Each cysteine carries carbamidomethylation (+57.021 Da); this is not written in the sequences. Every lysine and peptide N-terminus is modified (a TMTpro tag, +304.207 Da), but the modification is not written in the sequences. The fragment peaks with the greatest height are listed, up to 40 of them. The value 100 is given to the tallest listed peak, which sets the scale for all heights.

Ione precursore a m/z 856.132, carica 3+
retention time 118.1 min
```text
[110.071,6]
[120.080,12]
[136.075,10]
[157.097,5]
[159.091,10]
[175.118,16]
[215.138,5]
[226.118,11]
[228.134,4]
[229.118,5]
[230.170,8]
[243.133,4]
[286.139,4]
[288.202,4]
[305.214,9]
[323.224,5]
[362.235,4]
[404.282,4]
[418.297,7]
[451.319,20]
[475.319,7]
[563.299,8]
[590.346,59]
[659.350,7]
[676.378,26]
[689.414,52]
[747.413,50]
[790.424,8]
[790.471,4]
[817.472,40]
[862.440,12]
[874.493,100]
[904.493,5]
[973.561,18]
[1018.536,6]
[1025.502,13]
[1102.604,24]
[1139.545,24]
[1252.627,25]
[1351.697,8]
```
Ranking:
- GIDVQGVELVINYDAPQYLR (confident, 99%)
PTMs: only the fixed ones
Formula: C110[13C]7H185N27[15N]2O35
Theoretical neutral mass: 2565.3763 Da
Matched intensity: 84%
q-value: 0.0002
Fragment annotation: 175.118 y1 | 288.202 y2 | 676.378 y5 | 747.413 y6 | 862.440 y7 | 1025.502 y8 | 1139.545 y9 | 1252.627 y10 | 1351.697 y11 | 362.235 b1 | 475.319 b2 | 590.346 b3 | 689.414 b4 | 817.472 b5 | 874.493 b6 | 973.561 b7 | 1102.604 b8 | 659.350 y5-NH3 | 157.097 int(GV) | 215.138 int(EL-CO) | 226.118 int(PQ) | 228.134 int(VQ) | 229.118 int(ID) | 243.133 int(EL) | 286.139 int(GVE) | 136.075 Y immonium | 305.214 tag ion

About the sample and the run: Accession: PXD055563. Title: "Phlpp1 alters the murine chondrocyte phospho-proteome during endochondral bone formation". The sample material stems from Mus musculus. Sample details: material: chondrocytes; extract: total protein (unenriched); fraction: 03. Cleavage enzyme: trypsin. MS instrument: Orbitrap Fusion Lumos.